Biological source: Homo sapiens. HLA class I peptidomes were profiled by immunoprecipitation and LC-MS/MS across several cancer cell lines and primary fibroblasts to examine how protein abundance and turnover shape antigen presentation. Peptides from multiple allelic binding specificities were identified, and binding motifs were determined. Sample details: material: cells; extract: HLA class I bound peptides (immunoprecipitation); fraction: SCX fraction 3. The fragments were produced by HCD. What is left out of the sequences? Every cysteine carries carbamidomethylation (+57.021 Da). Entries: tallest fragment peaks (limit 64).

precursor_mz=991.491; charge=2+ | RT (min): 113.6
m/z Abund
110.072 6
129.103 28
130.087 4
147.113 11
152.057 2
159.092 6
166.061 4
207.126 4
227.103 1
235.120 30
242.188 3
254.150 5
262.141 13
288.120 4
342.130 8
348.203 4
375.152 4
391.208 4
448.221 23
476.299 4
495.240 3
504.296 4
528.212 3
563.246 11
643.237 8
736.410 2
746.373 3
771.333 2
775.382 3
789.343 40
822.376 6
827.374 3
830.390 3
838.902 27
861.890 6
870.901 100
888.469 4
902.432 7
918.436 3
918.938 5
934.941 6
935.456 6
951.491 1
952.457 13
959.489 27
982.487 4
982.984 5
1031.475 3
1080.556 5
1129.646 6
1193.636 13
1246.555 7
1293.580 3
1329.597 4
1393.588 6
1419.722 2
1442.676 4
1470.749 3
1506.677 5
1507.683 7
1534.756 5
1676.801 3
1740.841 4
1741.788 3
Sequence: IKPHLM(+15.99)SQELPEDWDK
How sure: almost certain, 99%
Mods: oxidation on M6
Calculated mass: 1980.9615 Da
Explained intensity: 86%
Backbone bonds with an ion: 13 of 15
Protein: Protein disulfide-isomerase (P4HB, P07237)
Position in protein: 351-366
Protein's organism: Homo sapiens
Residues the ladder does not order: S7-Q8, P11-E12
Peak assignments: 110.072 [immonium H], 129.103 [y1-H2O], 130.087 [y1-NH3], 147.113 [y1], 159.092 [immonium W], 207.126 [internal PH-CO], 227.103 [internal PE], 235.120 [internal PH], 242.188 [b2], 262.141 [y2], 342.130 [internal PED], 348.203 [internal PHL], 448.221 [y3], 476.299 [b4], 495.240 [internal PHLM(+15.99)], 528.212 [internal PEDW], 563.246 [y4], 643.237 [internal PEDWD], 736.410 [b6], 771.333 [y6-H2O], 789.343 [y6], 822.376 [y13^2+], 838.902 [y14-CH4SO^2+], 861.890 [y14-H2O^2+], 870.901 [y14^2+], 902.432 [y7], 918.436 [b15^2+], 918.938 [b15^2+ M+1], 934.941 [y15^2+], 959.489 [precursor-CH4SO^2+], 982.487 [precursor-H2O^2+], 982.984 [precursor-NH3^2+], 1031.475 [y8], 1080.556 [b9], 1129.646 [b10-CH4SO], 1193.636 [b10], 1246.555 [y10], 1329.597 [y11-CH4SO], 1393.588 [y11], 1419.722 [b12], 1442.676 [y12-CH4SO], 1506.677 [y12], 1507.683 [y12 M+1], 1534.756 [b13], 1676.801 [y14-CH4SO]